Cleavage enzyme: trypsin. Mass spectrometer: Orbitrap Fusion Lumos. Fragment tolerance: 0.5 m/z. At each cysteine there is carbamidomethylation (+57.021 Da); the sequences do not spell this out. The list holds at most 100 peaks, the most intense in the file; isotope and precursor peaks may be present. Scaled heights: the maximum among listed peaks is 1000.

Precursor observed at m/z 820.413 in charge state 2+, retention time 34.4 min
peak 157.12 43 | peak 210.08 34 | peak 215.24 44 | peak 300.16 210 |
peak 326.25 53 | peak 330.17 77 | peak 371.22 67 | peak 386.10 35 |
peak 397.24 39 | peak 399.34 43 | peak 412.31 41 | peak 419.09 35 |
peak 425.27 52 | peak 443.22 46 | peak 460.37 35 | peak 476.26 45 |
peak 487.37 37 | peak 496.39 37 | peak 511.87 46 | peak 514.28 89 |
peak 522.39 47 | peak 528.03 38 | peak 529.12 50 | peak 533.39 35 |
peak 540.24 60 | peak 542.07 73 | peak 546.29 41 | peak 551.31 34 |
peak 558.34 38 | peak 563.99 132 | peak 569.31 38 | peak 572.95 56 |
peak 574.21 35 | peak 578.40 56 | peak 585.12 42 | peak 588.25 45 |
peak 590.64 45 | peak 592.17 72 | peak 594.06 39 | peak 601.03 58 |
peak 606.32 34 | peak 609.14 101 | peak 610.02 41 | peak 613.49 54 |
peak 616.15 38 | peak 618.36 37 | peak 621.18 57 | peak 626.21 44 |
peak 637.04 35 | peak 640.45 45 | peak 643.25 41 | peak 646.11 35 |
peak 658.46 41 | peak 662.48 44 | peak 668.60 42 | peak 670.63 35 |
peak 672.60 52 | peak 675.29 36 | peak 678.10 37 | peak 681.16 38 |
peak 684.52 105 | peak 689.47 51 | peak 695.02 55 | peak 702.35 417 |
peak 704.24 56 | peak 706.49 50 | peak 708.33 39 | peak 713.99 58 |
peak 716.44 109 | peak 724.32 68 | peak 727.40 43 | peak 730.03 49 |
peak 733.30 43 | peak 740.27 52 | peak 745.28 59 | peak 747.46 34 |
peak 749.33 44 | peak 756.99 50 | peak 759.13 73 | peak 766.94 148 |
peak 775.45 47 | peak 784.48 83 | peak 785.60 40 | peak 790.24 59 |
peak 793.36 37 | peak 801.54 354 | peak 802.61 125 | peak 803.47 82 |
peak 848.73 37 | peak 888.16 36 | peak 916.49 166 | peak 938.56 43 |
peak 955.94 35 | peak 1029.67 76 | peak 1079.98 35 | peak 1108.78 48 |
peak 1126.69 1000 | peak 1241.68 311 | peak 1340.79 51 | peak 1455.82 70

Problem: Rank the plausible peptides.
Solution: ALDVDPLDVPETAER (99%)

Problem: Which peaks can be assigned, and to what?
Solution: 476.26 -> y4+, 702.35 -> y6+ +PE, 801.54 -> y7+ +V, 916.49 -> y8+ +D, 1029.67 -> y9+ +L, 1126.69 -> y10+ +P, 563.99 -> y10++, 1241.68 -> y11+ +D, 1340.79 -> y12+ +V, 1455.82 -> y13+ +D, 300.16 -> b3+ +ALD, 399.34 -> b4+ +V, 514.28 -> b5+ +D, 724.32 -> b7+ +PL, 938.56 -> b9+ +DV, 684.52 -> y6-H2O+, 784.48 -> y7-NH3+, 496.39 -> b5-H2O+, 706.49 -> b7-H2O+, 371.22 -> a4+, 785.60 -> y7-NH3+ isotope, 802.61 -> y7+ isotope

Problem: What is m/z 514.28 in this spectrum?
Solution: m/z 514.28: b5+, the first 5 residues (ALDVD), charge 1+.

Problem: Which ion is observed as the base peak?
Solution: That peak, m/z 1126.69, is y10+: the last 10 residues (PLDVPETAER), charge 1+.

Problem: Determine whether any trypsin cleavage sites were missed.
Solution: It has none.